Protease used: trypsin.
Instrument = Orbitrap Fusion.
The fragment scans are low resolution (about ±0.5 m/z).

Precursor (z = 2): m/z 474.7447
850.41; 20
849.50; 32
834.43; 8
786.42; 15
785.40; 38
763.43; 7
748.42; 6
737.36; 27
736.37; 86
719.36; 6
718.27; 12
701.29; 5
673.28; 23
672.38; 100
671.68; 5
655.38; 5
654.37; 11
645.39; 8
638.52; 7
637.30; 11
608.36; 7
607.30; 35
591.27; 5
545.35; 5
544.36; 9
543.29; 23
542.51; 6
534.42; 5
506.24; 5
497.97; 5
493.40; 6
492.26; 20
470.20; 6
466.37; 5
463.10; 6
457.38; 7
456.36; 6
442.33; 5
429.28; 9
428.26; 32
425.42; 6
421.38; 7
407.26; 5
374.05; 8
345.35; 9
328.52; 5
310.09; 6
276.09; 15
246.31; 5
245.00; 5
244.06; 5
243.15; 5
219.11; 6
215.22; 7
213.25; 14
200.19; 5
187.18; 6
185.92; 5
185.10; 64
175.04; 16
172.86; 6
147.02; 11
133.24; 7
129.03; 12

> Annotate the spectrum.
175.04 [y1] | 185.10 [a2] | 213.25 [b2] | 345.35 [y3] | 457.38 [b4] | 492.26 [y4] | 493.40 [y4 M+1] | 607.30 [y5] | 608.36 [y5 M+1] | 718.27 [y6-H2O] | 736.37 [y6] | 737.36 [y6 M+1] | 849.50 [y7] | 850.41 [y7 M+1]

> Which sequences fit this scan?
VLEDM[+15.9949]GLR 0.99

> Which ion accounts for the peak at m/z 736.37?
At m/z 736.37 the ion is y6, which denotes the last 6 residues (EDMGLR), charge 1+.

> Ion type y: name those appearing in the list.
y1, y3, y4, y5, y6 and y7.

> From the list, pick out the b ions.
b2 and b4.